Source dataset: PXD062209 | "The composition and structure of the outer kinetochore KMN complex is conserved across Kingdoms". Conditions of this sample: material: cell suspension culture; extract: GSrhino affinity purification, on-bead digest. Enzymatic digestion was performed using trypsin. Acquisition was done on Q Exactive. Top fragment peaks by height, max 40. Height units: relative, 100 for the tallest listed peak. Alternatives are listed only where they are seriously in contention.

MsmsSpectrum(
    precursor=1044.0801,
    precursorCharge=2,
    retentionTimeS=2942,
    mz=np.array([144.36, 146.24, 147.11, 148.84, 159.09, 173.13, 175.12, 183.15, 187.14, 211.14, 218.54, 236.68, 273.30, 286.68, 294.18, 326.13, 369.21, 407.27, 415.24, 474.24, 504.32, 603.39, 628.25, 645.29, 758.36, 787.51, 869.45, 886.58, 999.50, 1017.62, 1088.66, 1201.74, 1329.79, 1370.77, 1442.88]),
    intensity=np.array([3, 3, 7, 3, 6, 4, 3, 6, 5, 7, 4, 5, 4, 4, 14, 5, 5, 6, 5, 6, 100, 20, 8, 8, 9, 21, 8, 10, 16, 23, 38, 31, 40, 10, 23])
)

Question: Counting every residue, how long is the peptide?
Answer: The peptide has 19 residues.

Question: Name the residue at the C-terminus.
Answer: Lysine, symbol K.

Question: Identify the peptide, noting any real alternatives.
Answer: VNSSEQLQLAMVAIVPLFK
Confidence: 99%
Other possibilities: -

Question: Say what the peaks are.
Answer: {"504.32": "y4", "1329.79": "y12", "1088.66": "y10", "1201.74": "y11", "1442.88": "y13", "1017.62": "y9", "787.51": "y7", "603.39": "y5", "999.50": "b9", "294.18": "y2", "886.58": "y8", "758.36": "b7", "628.25": "b6-17", "645.29": "b6", "147.11": "y1", "211.14": "internal PL", "407.27": "y3", "183.15": "internal PL-28", "415.24": "internal LAMV"}

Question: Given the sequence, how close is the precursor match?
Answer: Calculated m/z: 1044.0821; error: -1.9 ppm.

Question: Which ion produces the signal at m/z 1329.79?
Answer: The annotation at m/z 1329.79 is y12, which stands for the last 12 residues (QLAMVAIVPLFK), charge 1+.

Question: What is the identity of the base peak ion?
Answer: m/z 504.32 is y4: the last 4 residues (PLFK), charge 1+.